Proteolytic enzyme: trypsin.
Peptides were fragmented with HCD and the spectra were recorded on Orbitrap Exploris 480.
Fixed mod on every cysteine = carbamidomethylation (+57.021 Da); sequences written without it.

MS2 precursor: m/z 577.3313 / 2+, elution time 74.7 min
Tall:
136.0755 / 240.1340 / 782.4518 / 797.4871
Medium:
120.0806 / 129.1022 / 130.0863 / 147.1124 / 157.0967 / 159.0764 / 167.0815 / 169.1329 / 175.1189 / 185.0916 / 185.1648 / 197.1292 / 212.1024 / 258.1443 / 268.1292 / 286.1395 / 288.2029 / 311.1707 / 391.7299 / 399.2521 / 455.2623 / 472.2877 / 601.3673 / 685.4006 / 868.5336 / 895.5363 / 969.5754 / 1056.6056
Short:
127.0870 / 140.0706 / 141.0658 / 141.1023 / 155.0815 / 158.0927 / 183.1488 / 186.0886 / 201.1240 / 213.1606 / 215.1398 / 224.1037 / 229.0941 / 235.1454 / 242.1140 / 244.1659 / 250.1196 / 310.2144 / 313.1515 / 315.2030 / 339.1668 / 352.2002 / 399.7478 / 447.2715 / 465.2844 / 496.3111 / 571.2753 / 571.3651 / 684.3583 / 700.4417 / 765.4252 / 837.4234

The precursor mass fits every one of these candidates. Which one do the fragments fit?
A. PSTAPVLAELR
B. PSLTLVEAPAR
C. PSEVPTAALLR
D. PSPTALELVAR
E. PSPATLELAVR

The answer is PSTAPVLAELR, option A.

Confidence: 0.99
Assigned peaks: 797.4871 -> y7 | 268.1292 -> b3-H2O | 175.1189 -> y1 | 1056.6056 -> y10 | 258.1443 -> a3 | 969.5754 -> y9 | 185.0916 -> b2 | 868.5336 -> y8 | 286.1395 -> b3 | 157.0967 -> a2 | 167.0815 -> b2-H2O | 601.3673 -> y5 | 288.2029 -> y2 | 399.2521 -> y7++ | 339.1668 -> b4-H2O | 700.4417 -> y6 | 158.0927 -> y1-NH3 | 310.2144 -> int(PVL)